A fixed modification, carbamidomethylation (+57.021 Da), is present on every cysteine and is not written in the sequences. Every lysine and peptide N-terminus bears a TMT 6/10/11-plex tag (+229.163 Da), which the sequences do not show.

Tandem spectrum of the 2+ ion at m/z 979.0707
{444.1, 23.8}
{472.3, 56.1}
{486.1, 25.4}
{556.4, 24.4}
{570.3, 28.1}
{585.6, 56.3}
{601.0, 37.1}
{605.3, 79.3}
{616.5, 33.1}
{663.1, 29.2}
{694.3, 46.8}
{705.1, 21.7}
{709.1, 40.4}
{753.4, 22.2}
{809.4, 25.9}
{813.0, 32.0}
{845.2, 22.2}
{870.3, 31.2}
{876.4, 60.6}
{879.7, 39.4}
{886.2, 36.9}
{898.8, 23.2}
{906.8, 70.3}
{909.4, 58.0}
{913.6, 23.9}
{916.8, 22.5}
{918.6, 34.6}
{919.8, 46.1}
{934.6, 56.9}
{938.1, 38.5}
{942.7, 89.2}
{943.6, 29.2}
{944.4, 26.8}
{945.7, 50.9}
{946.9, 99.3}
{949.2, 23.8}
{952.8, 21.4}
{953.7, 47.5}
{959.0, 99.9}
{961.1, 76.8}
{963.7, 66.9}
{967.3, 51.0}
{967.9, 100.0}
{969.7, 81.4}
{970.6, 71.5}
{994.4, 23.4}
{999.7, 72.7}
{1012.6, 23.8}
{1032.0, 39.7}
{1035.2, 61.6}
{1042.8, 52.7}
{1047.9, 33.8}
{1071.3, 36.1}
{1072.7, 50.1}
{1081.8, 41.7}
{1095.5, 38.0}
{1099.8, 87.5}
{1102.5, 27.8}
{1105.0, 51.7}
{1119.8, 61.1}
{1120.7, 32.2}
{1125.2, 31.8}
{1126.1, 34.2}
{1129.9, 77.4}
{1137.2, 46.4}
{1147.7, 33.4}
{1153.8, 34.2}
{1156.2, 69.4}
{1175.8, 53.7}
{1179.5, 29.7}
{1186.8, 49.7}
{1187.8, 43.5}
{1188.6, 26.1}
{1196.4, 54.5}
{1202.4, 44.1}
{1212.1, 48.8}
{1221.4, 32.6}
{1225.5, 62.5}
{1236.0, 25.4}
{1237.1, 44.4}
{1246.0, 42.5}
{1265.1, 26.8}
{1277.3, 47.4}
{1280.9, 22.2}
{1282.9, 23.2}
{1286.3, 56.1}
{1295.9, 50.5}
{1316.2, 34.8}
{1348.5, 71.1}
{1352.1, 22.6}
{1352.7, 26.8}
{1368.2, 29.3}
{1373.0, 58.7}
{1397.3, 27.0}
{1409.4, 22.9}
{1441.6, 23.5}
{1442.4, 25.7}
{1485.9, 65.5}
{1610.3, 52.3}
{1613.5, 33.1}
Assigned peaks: 605.3: y5; 1072.7: y9; 1186.8: y10; 1373.0: y11; 1485.9: y12; 472.3: b2; 585.6: b3; 1352.7: b9; 753.4: b4-H2O; 1187.8: y10 13C
Potential peptides: {"ELLWNLQLLSEITR": "good, 90%"}
Modified residues: only the fixed ones; Calculated monoisotopic mass: 1956.1247 Da; Explained intensity: 12%; Bonds covered: 5 of 13; From protein: Proteasome activator complex subunit 4 (PSME4, Q14997); Position in protein: 672-685; Taxon: Homo sapiens; Observed mass: 1956.127 Da

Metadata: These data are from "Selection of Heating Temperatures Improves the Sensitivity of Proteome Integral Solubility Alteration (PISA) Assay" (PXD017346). Sample source (organism): Homo sapiens. Conditions of this sample: material: cell line lysate. Proteolysis: trypsin. The spectra come from Orbitrap Fusion, and fragmentation was by CID. Fragment masses are of low resolution, good to about 0.5 m/z.